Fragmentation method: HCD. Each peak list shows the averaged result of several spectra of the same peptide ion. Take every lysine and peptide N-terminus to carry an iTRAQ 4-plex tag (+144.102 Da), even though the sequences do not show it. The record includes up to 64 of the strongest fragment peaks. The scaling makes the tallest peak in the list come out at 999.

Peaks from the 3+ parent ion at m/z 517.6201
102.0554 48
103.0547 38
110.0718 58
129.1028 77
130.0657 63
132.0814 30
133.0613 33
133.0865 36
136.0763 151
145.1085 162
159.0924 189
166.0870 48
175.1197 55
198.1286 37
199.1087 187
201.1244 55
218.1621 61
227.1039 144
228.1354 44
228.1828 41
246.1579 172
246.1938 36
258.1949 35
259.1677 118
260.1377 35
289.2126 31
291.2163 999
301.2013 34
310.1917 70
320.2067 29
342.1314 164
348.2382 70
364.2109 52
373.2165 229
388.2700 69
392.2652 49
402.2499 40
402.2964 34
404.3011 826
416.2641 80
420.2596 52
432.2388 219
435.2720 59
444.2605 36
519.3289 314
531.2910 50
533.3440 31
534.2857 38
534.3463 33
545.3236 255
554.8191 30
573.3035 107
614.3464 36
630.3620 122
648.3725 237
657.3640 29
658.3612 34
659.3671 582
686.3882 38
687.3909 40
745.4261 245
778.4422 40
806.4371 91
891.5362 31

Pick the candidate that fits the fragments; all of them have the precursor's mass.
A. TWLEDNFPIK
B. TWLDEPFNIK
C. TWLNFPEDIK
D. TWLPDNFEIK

Candidate C. The matched b and y ions number 5 for A, 6 for B, 11 for C and 6 for D.

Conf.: 99%
Peak identities:
102.06 E immonium
145.11 whole tag
159.09 W immonium
199.11 internal-PE-CO
218.16 a1
227.10 internal-PE
228.14 internal-LN
246.16 b1
291.22 y1
342.13 internal-PED
364.21 y5-H2O^2
373.22 y5^2
404.30 y2
432.24 b2
519.33 y3
545.32 b3
630.36 y4-H2O
648.37 y4
659.37 b4
745.43 y5
778.44 a5
806.44 b5